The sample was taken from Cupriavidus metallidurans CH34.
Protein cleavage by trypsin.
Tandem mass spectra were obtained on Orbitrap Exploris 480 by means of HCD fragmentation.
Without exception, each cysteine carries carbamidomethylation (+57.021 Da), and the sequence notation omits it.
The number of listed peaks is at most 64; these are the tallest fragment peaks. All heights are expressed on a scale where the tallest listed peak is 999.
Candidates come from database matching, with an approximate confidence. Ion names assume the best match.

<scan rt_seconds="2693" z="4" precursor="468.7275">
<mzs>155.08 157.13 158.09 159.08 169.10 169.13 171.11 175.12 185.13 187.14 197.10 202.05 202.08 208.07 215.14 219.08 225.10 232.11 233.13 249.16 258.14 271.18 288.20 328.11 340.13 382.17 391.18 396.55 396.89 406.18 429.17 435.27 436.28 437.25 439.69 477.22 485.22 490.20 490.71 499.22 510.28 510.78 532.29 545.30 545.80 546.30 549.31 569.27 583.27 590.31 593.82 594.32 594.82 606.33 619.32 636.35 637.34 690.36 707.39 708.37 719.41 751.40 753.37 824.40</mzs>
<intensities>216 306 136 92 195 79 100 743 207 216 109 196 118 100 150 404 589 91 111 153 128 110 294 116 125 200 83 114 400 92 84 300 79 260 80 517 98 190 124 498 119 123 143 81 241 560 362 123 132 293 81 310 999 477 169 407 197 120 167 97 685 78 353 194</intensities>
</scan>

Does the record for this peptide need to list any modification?
Yes. Mods: deamidation on N7.

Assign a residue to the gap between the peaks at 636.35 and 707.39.
The distance between the peaks is 71.04, which fits the residue mass of alanine (A), 71.04.

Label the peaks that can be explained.
y(1) +R	175.12
y(2) +L	288.20
y(3) +F	435.27
y(4) +N	549.31
y(5) +S	636.35
y(6) +A	707.39
y(15)(2+)	824.40
b(2) +SH	225.10
b(3) +D	340.13
b(5) +TK	569.27
b(7)(2+) +PN[Deamidated]	391.18
b(9)(2+) +DT	499.22
b(11)(2+) +PA	583.27
y(1)-17	158.09
y(2)-17	271.18
y(4)-17	532.29
y(5)-17	619.32
y(6)-17	690.36
b(7)-18(2+)	382.17
b(8)-18(2+)	439.69
a(2)	197.10
internal PN[Deamidated]D	328.11
internal PN[Deamidated]DT	429.17

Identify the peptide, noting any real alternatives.
SHDTKPN[Deamidated]DTPAASNFLR
Estimated confidence: 95%

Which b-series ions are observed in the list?
b2, b3, b5, b7, b9 and b11.

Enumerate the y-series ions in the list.
y1, y2, y3, y4, y5, y6 and y15.